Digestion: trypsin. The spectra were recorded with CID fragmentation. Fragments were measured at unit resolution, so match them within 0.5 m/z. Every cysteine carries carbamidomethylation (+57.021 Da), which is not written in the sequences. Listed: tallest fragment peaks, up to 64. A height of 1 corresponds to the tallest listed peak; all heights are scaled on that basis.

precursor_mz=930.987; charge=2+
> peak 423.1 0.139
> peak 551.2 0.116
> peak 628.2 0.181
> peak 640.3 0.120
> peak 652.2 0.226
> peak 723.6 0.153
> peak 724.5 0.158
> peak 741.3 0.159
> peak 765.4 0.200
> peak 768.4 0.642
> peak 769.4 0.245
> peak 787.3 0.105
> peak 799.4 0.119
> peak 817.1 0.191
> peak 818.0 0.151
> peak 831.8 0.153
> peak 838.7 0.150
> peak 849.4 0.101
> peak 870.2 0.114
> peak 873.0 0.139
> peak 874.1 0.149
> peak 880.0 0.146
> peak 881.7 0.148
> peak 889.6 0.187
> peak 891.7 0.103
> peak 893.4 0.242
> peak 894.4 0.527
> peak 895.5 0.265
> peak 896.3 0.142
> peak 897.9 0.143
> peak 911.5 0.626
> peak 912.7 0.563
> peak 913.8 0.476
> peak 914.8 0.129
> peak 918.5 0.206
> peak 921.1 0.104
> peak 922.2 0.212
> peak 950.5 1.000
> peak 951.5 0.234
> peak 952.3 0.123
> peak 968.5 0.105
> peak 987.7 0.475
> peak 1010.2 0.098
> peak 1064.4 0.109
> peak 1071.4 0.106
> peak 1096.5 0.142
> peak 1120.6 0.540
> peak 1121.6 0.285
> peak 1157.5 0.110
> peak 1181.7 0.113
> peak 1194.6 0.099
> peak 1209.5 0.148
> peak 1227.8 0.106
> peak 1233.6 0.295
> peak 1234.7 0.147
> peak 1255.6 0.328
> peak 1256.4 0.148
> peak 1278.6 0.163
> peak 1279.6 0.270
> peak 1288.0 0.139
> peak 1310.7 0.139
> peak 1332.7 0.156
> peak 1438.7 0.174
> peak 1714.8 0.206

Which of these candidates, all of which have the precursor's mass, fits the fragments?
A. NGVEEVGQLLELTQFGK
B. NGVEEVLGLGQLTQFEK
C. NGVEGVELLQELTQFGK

B. Matched b and y ions: 5 for A, 19 for B and 4 for C.

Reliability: high
What each peak is: 950.5 y8; 911.5 b9; 1120.6 y10; 894.4 b9-NH3; 1233.6 y11; 1121.6 y10+i; 895.5 b9-NH3+i; 893.4 y7; 652.2 y5; 922.2 parent-H2O^2; 1714.8 b16; 765.4 y6; 628.2 b6; 1438.7 b14; 741.3 b7; 1332.7 y12; 874.1 y16^2; 1209.5 b12; 1234.7 y11+i; 1096.5 b11; 1310.7 b13; 423.1 y3; 551.2 y4; 968.5 b10